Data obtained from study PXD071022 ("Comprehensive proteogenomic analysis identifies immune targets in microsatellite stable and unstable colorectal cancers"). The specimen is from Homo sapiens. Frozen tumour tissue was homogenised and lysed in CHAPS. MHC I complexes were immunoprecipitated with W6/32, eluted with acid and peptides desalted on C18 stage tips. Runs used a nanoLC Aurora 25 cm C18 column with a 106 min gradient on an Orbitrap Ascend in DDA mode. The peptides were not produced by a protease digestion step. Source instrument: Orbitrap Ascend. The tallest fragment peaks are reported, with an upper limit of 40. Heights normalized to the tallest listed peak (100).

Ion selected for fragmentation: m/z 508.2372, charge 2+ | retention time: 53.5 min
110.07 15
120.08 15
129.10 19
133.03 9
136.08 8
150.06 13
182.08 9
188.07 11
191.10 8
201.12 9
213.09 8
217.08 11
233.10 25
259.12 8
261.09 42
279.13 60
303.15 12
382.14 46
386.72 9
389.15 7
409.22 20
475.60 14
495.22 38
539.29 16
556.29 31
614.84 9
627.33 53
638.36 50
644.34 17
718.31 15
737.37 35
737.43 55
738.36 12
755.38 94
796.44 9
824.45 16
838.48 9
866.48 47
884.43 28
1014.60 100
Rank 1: MEQAFARY
Estimated probability: 99%
Mods: none | Formula: C45H66N12O13S | Calculated monoisotopic mass: 1014.4593 Da | Cleavages seen: 6 of 7 | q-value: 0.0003 | Source protein: Interferon regulatory factor 9 (IRF9, Q00978) | Protein positions: 370-377 | Protein's organism: Homo sapiens
Peak labels: 120.08 is Imm-F | 136.08 is Imm-Y | 182.08 is y1 | 233.10 is a2 | 261.09 is b2 | 389.15 is b3 | 409.22 is y3 | 556.29 is y4 | 627.33 is y5 | 738.36 is y6-17 | 755.38 is y6 | 884.43 is y7